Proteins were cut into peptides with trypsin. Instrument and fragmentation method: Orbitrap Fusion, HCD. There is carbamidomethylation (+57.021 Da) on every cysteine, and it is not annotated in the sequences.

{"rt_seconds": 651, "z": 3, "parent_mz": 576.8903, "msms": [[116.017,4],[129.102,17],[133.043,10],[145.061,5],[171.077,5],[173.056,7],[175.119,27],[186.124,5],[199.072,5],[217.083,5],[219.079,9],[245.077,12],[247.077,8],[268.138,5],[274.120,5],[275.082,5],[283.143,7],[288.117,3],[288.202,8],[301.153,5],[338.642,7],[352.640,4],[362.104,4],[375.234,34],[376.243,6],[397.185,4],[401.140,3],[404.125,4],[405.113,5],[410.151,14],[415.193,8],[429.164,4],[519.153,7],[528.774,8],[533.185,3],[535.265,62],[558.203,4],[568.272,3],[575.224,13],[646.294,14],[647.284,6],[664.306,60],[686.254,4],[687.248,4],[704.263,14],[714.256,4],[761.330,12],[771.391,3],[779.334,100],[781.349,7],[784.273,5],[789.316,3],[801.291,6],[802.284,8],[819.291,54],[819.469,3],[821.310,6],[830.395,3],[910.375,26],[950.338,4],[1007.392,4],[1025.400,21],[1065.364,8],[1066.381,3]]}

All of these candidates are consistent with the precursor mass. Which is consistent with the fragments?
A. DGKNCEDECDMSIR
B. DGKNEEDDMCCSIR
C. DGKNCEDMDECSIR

DGKNCEDMDECSIR, labeled C. Matched b and y ions: 14 for A, 8 for B and 21 for C.

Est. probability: 99%
Annotated peaks:
imm. C(cam)	133.043
a2	145.061
b2	173.056
y1	175.119
int(GK)	186.124
int(ED-CO)	217.083
int(DM-CO)	219.079
int(ED)	245.077
int(DM)	247.077
y4²⁺	268.138
int(NC)	275.082
b3-H2O	283.143
b5²⁺	288.117
y2	288.202
b3	301.153
b6²⁺	352.640
int(DMD)	362.104
y3	375.234
b4-H2O	397.185
b7-H2O²⁺	401.140
int(NCE)	404.125
b7²⁺	410.151
b4	415.193
int(NCED)	519.153
b9²⁺	533.185
y4	535.265
b5-NH3	558.203
b5	575.224
y5-H2O	646.294
y5-NH3	647.284
y5	664.306
b6-H2O	686.254
b6-NH3	687.248
b6	704.263
y6-H2O	761.330
y6	779.334
b7-H2O	801.291
b7	819.291
y7	910.375
b8	950.338
y8-H2O	1007.392
y8	1025.400
b9	1065.364